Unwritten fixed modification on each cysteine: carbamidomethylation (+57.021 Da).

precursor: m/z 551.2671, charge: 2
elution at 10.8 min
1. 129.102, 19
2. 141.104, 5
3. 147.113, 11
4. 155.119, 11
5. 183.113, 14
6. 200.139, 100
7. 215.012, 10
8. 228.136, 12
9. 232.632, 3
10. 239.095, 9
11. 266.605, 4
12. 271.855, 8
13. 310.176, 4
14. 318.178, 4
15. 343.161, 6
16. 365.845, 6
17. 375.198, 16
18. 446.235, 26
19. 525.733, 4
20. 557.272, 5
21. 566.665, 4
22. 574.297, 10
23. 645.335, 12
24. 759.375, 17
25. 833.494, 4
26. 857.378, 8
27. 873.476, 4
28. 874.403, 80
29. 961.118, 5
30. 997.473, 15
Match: NIDNAQAGGNK
Estimated confidence: 0.99
PTMs: none
Monoisotopic mass: 1100.5210 Da
Mass error: -1.3 ppm
Bonds covered: 8 of 10
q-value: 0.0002
Explained peaks: 200.139 is a2, 874.403 is y9, 446.235 is y5, 129.102 is y1-H2O, 759.375 is y8, 375.198 is y4, 228.136 is b2, 645.335 is y7, 147.113 is y1, 574.297 is y6, 857.378 is y9-NH3, 343.161 is b3, 557.272 is y6-NH3, 318.178 is y3

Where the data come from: Enzyme: trypsin. Fragmentation by HCD; spectra measured on LTQ Orbitrap Elite.